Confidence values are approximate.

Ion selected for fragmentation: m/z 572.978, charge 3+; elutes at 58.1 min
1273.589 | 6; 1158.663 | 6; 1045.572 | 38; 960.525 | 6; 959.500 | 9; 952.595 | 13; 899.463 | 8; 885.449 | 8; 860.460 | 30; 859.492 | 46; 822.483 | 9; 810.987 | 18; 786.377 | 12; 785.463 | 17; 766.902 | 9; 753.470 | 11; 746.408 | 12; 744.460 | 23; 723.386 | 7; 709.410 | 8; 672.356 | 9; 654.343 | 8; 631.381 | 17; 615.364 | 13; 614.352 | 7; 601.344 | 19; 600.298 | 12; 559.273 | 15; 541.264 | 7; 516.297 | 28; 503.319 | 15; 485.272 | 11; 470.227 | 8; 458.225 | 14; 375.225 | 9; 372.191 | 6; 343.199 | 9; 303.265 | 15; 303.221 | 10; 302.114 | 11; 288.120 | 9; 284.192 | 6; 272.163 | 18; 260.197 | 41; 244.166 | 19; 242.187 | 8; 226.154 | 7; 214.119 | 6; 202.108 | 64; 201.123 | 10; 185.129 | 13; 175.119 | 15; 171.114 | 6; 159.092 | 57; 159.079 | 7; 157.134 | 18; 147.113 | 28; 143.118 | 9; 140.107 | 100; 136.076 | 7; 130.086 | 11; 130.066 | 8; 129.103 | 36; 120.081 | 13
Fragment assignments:
ion	m/z
y1 +K	147.11
y2 +L	260.20
y3 +D	375.23
y4 +K	503.32
y5 +Q	631.38
y6 +I	744.46
y7 +D	859.49
y8 +W	1045.57
y9 +L	1158.66
y12++ +ADT	723.39
y13++ +S	766.90
b1 +[Propionyl]-K	185.13
b2 +S	272.16
b3 +A	343.20
b4 +D	458.23
b5 +T	559.27
b6 +L	672.36
y1-H2O	129.10
y1-NH3	130.09
y2-H2O	242.19
y5-NH3	614.35
b5-H2O	541.26
b6-H2O	654.34
a1	157.13
a2	244.17
int(SA)	159.08
int(ADT)	288.12
int(WD)	302.11
int(QKD)	372.19
int(DIQK)	485.27
imm. W	159.09
Possible sequences: {"[Propionyl]-KSADTLWDIQKDLK": 0.85, "anything else": 0.15}
Modifications: propionylation on the N-terminus | Molecular formula: C77H125N19O25 | Monoisotopic mass: 1715.9094 Da | Bonds covered: 13 of 13 | Species: Homo sapiens

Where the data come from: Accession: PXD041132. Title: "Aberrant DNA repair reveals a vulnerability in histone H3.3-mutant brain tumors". The sample is from Homo sapiens. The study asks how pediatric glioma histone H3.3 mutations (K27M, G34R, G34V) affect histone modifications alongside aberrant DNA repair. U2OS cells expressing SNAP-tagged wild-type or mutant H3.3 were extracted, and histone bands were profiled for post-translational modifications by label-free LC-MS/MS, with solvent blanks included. Sample conditions: strain: U2OS; material: cells (histone gel bands from total extract). Digestion enzyme: trypsin. The instrument in this experiment was Q Exactive HF; ions were fragmented by HCD.